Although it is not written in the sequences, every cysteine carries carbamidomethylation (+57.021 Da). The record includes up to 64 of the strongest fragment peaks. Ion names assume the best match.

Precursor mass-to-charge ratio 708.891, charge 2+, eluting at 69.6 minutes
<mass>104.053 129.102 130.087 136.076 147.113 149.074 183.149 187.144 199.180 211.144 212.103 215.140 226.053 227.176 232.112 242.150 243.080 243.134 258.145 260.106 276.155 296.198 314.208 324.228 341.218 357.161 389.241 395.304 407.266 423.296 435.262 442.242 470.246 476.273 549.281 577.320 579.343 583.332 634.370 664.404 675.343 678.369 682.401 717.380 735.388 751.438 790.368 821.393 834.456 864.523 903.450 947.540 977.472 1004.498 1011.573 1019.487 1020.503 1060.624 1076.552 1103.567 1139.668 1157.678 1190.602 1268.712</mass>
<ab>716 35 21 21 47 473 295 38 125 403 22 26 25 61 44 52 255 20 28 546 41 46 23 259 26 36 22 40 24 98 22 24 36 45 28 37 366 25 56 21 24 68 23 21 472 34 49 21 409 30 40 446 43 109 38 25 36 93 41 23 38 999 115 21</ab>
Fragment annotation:
y1 147.11
y2 276.16
y3 389.24
y4 476.27
y5 577.32
y6 678.37
y7 735.39
y8 834.46
y9 947.54
y10 1060.62
y11 1157.68
y11^2 579.34
b2 260.11
b3 357.16
b4 470.25
b5 583.33
b6 682.40
y1-18 129.10
y1-17 130.09
y2-18 258.15
y7-18 717.38
y11-18 1139.67
y12-17 1268.71
y12-18^2 634.37
b2-17 243.08
a2 232.11
internal PL-28 183.15
internal LL-28 199.18
internal PL 211.14
internal IE-28 215.14
internal LL 227.18
internal IE 243.13
internal PLL 324.23
internal PLLV 423.30
imm. M 104.05
Rank 1: MQPLLVGTTSIEK
Probability correct: 0.99
Modifications: none | Share of listed intensity explained: 80% | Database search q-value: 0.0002 | Neutral mass: 1415.767 Da
Likely also present: AGIVVGVTDDLTEK, 2+, precursor 708.88. Ions: b3 242.15, b4 341.22, y7 821.39, y10 1076.55

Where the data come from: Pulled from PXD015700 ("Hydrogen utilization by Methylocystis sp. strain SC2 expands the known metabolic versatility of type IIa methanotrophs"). The specimen is from Methylocystis hydrogenophila. The sample: strain: SC2; material: cells. Digestion: trypsin. Measurements were performed with Q Exactive as the instrument.